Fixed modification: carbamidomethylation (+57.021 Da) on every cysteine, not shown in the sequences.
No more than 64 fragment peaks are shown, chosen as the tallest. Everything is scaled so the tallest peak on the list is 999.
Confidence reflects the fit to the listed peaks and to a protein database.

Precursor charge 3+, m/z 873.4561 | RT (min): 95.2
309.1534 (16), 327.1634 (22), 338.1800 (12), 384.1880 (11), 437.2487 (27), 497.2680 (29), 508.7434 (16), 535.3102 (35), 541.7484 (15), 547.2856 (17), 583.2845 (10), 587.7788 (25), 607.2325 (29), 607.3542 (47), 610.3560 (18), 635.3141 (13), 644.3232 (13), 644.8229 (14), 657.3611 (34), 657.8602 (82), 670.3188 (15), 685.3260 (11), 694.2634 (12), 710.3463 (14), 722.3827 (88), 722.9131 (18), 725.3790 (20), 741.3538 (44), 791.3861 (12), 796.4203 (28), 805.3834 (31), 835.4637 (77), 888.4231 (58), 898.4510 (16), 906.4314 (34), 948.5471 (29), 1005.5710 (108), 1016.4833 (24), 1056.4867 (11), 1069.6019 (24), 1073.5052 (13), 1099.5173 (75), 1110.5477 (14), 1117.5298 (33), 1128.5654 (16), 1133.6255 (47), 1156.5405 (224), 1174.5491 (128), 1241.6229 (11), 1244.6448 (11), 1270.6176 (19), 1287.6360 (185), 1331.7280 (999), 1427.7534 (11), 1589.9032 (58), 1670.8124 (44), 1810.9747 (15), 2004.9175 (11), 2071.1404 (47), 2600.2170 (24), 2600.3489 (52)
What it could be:
1. SPFGPPSAFQTGIPTQGLLDAVVYR (confidence 98%)
Modifications: none; Calculated monoisotopic mass: 2617.3540 Da; Matched intensity: 79%; Backbone bonds with an ion: 16 of 24
Fragment ions: internal PTQ-H2O = 309.15; internal PTQ = 327.16; y2+ = 338.18; internal PTQG = 384.19; y3+ = 437.25; internal PTQGL = 497.27; b6+ = 583.28; y5+ = 607.35; internal PTQGLL = 610.36; y12-H2O++ = 657.36; y12-NH3++ = 657.86; b7+ = 670.32; y6+ = 722.38; y13++ = 722.91; b8+ = 741.35; y7+ = 835.46; b9+ = 888.42; y8+ = 948.55; y9+ = 1005.57; b10+ = 1016.48; b11-H2O+ = 1099.52; b11+ = 1117.53; y10+ = 1133.63; b12-H2O+ = 1156.54; b12+ = 1174.55; b13-NH3+ = 1270.62; b13+ = 1287.64; y12+ = 1331.73; b17+ = 1670.81

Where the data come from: The digesting enzyme was trypsin. Which instrument? timsTOF Pro.